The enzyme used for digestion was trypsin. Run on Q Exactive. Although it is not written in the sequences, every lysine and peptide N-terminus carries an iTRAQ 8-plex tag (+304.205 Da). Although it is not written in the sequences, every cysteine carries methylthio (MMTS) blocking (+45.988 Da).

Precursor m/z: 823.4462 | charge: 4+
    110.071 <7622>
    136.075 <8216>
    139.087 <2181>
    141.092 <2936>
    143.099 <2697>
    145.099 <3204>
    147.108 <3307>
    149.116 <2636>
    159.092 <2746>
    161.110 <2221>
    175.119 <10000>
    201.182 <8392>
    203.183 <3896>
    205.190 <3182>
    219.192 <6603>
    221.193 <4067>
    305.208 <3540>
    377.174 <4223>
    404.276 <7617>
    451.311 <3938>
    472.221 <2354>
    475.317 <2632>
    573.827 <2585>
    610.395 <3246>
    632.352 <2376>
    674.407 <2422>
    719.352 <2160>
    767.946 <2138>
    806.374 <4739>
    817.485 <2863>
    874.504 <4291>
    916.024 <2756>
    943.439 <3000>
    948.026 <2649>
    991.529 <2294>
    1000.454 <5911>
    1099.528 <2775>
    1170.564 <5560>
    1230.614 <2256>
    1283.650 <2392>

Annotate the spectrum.
y1 +R at 175.119, y6 at 719.352, y7 +S at 806.374, y8 +H at 943.439, y8^2 at 472.221, y9 +G at 1000.454, y10 +V at 1099.528, y11 +A at 1170.564, y12 +I at 1283.650, b1 +V at 404.276, b2 +A at 475.317, b4 +AQ at 674.407, b6^2 +LK at 610.395, b9^2 +EEG at 767.946, b10^2 +V at 817.485, b11^2 +N at 874.504, b12^2 +M[Oxidation] at 948.026, imm H at 110.071, tag ion at 305.208

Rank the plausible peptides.
VAAQLKEEGVNM[Oxidation]IIAVGHSGIQMDR (near certain, 99%)

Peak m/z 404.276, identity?
The peak at m/z 404.276 is assigned to b1, which represents the first residue (V), charge 1+.

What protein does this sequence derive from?
Snake venom 5'-nucleotidase (T4D_16498, A0A0V1FTI9), residues 197 to 221; number of other genes with the same peptide: 3.